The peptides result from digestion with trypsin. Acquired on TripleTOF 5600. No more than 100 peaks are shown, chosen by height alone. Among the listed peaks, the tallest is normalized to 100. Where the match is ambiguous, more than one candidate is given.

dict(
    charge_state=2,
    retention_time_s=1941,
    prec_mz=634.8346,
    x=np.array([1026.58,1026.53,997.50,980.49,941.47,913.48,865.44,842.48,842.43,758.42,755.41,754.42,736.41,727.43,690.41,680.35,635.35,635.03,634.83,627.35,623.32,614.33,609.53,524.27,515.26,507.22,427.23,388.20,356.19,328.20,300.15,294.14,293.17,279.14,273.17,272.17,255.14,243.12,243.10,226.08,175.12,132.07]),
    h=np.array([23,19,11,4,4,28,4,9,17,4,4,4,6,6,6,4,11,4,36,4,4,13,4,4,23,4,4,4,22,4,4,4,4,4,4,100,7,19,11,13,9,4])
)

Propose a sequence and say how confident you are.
{"NQIADLVGADPR": "99%"}

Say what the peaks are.
y2 at 272.17, precursor²⁺ at 634.83, y9 at 913.48, y5 at 515.26, y10 at 1026.58, b3 at 356.19, y8 at 842.43, b2-NH3 at 226.08, y6 at 614.33, b10 at 997.50, y1 at 175.12, y2-NH3 at 255.14, y7 at 727.43, b7-H2O at 736.41, b7 at 754.42, a3 at 328.20, b4 at 427.23, b9-NH3 at 865.44

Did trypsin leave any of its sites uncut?
Missed cleavages: none.